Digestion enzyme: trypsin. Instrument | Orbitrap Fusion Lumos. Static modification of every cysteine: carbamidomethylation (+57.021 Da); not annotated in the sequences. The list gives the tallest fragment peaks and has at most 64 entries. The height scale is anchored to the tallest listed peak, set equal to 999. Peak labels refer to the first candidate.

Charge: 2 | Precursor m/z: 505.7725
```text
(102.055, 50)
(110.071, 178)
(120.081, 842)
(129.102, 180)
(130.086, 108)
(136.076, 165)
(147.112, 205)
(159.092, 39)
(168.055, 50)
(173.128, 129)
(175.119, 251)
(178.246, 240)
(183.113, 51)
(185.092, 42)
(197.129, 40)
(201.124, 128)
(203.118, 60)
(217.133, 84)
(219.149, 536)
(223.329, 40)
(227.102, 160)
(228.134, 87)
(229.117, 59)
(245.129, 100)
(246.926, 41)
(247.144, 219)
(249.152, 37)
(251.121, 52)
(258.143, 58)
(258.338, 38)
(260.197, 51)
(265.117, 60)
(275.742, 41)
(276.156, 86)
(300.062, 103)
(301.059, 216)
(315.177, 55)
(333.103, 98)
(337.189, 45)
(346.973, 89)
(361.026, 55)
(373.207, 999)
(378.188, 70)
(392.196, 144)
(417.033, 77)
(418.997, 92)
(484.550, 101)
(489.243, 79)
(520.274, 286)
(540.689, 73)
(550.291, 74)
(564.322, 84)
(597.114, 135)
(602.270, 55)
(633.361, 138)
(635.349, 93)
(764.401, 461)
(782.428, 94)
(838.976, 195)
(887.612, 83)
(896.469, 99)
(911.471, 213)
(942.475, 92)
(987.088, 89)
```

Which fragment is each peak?
102.055 E immonium, 120.081 F immonium, 129.102 y1-H2O, 130.086 y1-NH3, 147.112 y1, 217.133 internal FP-CO, 219.149 a2, 227.102 internal PE, 245.129 internal FP, 247.144 b2, 258.143 y2-H2O, 276.156 y2, 373.207 y3, 378.188 b3, 520.274 y4, 633.361 y5, 764.401 y6, 911.471 y7

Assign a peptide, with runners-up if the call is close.
1) VFMLFPEK	99%